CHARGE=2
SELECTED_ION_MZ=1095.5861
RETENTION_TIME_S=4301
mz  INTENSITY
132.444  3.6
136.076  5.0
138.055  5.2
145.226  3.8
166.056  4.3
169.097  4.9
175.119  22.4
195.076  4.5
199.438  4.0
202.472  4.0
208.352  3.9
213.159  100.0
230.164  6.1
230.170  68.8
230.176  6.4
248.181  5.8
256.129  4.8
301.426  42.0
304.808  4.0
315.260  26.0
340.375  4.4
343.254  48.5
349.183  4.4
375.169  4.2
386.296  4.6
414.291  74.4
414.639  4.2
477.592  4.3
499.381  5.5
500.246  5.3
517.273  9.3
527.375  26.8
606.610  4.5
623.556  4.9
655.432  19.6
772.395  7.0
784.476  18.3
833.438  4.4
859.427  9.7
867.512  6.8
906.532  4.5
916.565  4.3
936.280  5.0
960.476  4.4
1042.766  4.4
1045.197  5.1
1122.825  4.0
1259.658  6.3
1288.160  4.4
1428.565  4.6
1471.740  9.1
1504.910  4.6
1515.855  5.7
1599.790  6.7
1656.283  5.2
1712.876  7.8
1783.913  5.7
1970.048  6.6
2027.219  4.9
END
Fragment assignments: {"175.119": "y1 +R", "349.183": "y3 +SS", "517.273": "y5 +PA", "772.395": "y8 +PSA", "859.427": "y9 +S", "960.476": "y10 +T", "1259.658": "y13 +VSL", "343.254": "b1 +[TMT6plex]-L", "414.291": "b2 +A", "527.375": "b3 +I", "655.432": "b4 +Q", "784.476": "b5 +E", "500.246": "y5-NH3", "1471.740": "y15-CH4SO", "1599.790": "y16-CH4SO", "1712.876": "y17-CH4SO", "1783.913": "y18-CH4SO", "867.512": "b6-CH4SO", "315.260": "a1", "386.296": "a2", "499.381": "a3", "169.097": "internal-AP", "256.129": "internal-PSA", "230.170": "intact tag"}
Call: [TMT6plex]-LAIQEM[Oxidation]VSLTSPSAPASSR
Reliability: 0.99
Mods: a TMT 6/10/11-plex tag on the N-terminus and oxidation on M6; Theoretical neutral mass: 2189.1565 Da; Precursor error: +0.5 ppm; Explained intensity: 58%; Backbone bonds with an ion: 12 of 18; From protein: Liprin-alpha-3 (Ppfia3, P60469); Location: 896-914; Species: Mus musculus; Residues the ladder does not order: V7-L9, P12-A14, P15-A16

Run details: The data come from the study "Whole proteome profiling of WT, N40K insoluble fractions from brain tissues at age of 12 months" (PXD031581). Source species: Mus musculus. Recorded for this sample: run type: fraction series; material: hippocampus; time: 12 months of age; extract: RIPA-insoluble fraction (8 M urea, 2% SDS); tmt mix: wild type and N40K transgenic; fraction: 29. Protease for the digest: trypsin. These are HCD spectra acquired on Q Exactive HF.